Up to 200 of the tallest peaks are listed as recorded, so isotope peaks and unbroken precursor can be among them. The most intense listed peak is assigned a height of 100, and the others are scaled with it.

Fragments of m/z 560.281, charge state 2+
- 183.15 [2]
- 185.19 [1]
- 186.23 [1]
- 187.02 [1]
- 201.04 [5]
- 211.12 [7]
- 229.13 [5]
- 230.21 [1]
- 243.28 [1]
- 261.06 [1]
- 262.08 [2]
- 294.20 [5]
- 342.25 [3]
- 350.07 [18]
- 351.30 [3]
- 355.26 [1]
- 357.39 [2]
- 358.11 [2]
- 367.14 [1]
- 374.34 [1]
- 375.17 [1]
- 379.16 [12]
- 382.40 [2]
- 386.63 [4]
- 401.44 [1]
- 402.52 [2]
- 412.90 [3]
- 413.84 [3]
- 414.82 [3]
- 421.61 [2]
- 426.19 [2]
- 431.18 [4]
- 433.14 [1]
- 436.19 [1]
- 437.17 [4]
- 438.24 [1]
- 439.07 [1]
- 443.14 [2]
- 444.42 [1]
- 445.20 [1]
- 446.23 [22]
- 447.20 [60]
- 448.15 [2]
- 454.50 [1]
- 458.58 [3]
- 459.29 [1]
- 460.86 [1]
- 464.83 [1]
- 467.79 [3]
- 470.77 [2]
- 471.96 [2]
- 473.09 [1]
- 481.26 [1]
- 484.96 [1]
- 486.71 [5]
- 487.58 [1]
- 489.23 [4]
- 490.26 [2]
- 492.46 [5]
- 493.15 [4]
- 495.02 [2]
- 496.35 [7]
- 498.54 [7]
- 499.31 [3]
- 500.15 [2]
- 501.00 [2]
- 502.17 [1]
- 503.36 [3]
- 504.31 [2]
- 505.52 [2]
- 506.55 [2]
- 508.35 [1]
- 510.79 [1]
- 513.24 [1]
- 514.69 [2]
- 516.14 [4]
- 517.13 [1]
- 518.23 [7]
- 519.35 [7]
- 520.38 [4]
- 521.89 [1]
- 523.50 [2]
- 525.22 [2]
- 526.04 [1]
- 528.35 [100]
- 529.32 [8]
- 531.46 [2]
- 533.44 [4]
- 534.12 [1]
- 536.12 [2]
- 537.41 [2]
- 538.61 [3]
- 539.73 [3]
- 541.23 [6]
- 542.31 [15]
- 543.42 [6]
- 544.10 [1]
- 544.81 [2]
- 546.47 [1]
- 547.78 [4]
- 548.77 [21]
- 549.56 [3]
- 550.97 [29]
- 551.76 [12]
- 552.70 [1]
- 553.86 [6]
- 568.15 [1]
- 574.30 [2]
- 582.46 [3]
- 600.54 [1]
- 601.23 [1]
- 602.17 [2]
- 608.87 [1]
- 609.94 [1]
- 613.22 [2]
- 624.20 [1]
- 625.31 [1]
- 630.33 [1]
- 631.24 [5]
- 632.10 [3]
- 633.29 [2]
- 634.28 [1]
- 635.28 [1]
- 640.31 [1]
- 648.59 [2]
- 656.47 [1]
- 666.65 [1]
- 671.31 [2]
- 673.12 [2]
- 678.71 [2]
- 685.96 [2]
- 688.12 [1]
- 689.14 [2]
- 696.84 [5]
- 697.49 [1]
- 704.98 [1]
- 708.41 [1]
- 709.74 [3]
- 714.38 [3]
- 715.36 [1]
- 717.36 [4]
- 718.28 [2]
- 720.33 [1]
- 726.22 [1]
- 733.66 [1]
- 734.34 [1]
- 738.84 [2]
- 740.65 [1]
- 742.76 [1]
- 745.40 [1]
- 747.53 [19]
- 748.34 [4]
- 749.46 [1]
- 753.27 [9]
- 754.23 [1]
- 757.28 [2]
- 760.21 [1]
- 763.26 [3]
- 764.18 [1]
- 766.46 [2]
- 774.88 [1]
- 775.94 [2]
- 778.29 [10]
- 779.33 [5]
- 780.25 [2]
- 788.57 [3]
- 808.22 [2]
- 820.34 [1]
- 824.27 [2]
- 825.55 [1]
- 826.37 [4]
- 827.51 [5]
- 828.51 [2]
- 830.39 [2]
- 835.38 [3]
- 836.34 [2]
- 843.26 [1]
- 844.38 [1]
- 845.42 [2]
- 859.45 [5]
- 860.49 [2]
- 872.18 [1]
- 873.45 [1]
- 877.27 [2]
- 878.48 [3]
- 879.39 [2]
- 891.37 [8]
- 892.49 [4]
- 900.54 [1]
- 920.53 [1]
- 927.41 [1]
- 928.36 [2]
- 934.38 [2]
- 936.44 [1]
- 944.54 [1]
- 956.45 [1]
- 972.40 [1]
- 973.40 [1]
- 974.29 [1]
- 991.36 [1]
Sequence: DIIM(ox)LSHM(ox)K 0.99
Mods: oxidation on M4 and oxidation on M8 | Bonds covered: 6 of 8 | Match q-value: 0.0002 | Order not fixed by the main ion series: D1-I2, M8-K9
Fragment ions: 294.20 y2, 431.18 y3, 518.23 y4, 631.24 y5, 778.29 y6, 891.37 y7, 446.23 y7²⁺, 229.13 b2, 342.25 b3, 489.23 b4, 826.37 b7, 211.12 b2-H2O, 201.04 a2, 550.97 precursor-H2O²⁺, 779.33 y6 M+1, 892.49 y7 M+1

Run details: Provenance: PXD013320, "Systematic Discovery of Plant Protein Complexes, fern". Source organism: Ceratopteris richardii. Native protein complexes of fern (Ceratopteris richardii) frond extract were separated by size exclusion chromatography to profile co-fractionating proteins. Runs are consecutive fractions of a single separation, with no treatment comparison. Recorded for this sample: run type: fraction series; material: frond extract; extract: native extract, size exclusion chromatography. Proteins were cut into peptides with trypsin. Instrument: Orbitrap Fusion. Fragment m/z values are accurate only to about 0.5.